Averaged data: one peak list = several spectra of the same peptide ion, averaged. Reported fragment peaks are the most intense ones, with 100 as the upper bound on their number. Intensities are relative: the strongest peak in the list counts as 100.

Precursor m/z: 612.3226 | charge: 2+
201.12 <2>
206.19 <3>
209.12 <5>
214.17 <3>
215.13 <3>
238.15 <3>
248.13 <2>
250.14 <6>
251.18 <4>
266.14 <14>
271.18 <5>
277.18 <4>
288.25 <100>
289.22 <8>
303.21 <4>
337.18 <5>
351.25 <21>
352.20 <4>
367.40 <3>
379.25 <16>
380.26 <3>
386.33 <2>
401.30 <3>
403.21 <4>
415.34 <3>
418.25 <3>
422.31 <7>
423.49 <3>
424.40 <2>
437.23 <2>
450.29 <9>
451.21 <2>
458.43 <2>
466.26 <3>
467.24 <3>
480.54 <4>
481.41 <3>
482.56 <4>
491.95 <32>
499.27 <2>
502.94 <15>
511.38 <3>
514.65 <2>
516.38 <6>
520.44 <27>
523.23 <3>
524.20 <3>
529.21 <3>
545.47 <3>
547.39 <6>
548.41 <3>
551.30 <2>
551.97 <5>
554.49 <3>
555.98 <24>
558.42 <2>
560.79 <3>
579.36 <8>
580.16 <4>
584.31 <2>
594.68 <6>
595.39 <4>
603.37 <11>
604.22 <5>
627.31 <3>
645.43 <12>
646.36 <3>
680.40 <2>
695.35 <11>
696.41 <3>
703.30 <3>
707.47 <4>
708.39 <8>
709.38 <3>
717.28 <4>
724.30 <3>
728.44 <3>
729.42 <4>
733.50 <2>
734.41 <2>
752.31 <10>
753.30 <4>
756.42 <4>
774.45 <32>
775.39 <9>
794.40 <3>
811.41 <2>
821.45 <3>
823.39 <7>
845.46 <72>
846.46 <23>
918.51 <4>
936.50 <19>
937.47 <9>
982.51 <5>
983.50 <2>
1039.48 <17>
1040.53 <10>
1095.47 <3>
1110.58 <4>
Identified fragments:
m/z 214.17: a3
m/z 271.18: y2-NH3
m/z 288.25: y2
m/z 351.25: a4
m/z 379.25: b4
m/z 380.26: b4 M+1
m/z 403.21: y3
m/z 450.29: b5
m/z 451.21: b5 M+1
m/z 491.95: y8^2+
m/z 516.38: y4
m/z 520.44: y9^2+
m/z 555.98: y10^2+
m/z 579.36: b6
m/z 603.37: parent-H2O^2+
m/z 645.43: y5
m/z 646.36: y5 M+1
m/z 708.39: b7
m/z 709.38: b7 M+1
m/z 756.42: y6-H2O
m/z 774.45: y6
m/z 775.39: y6 M+1
m/z 821.45: b8
m/z 845.46: y7
m/z 846.46: y7 M+1
m/z 918.51: b9-H2O
m/z 936.50: b9
m/z 937.47: b9 M+1
m/z 982.51: y8
m/z 983.50: y8 M+1
m/z 1039.48: y9
m/z 1040.53: y9 M+1
m/z 1110.58: y10
Ranked matches:
  LAGHAEELDLR (0.99)
Mods: none
From protein: Cytosol non-specific dipeptidase (pepD, P15288)

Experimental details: The sample analysed here came from Escherichia coli. Fragmentation mode: HCD. Low-resolution MS/MS; allow 0.5 m/z on fragment masses.